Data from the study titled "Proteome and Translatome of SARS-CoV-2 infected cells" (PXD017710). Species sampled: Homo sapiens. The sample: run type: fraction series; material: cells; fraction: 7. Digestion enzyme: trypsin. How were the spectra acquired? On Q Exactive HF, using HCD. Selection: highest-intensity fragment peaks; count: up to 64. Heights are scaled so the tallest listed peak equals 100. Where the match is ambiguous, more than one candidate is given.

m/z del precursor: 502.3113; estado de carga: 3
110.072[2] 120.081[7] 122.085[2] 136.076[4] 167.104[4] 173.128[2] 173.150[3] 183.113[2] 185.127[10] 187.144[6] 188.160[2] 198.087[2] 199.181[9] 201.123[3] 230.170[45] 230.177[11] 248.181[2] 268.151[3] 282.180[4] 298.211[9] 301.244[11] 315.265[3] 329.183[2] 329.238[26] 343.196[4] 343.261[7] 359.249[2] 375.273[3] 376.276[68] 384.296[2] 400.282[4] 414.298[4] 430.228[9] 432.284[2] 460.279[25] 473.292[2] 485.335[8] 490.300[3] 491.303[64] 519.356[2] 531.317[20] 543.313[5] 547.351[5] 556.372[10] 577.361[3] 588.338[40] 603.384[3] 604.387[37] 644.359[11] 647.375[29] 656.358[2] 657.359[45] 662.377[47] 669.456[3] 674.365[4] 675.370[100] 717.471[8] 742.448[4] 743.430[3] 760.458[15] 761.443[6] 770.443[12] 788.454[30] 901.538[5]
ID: (+229.16)-VMAGSLLLDK(+229.16) (prob. 99%)
Mods: a TMT 6/10/11-plex tag on the N-terminus and a TMT 6/10/11-plex tag on K10 | Calculated mass: 1503.9100 Da | Backbone bonds with an ion: 9 of 9 | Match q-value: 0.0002 | Protein match: Cytoplasmic FMR1-interacting protein 1 (CYFIP1, Q7L576) | Species: Homo sapiens | Observed mass: 1503.912 Da | Order taken from the database: none
Assigned peaks: int. SL-CO = 173.13 | int. SL-H2O = 183.11 | int. SL = 201.12 | tag ion = 230.17 | a1+ = 301.24 | int. AGSL = 329.18 | b1+ = 329.24 | y1-NH3+ = 359.25 | y1+ = 376.28 | a2+ = 432.28 | b2+ = 460.28 | y2-H2O+ = 473.29 | y2+ = 491.30 | b3+ = 531.32 | b4+ = 588.34 | y3+ = 604.39 | a5+ = 647.38 | b5-H2O+ = 657.36 | b5+ = 675.37 | y4+ = 717.47 | a6+ = 760.46 | b6-H2O+ = 770.44 | b6+ = 788.45 | b7+ = 901.54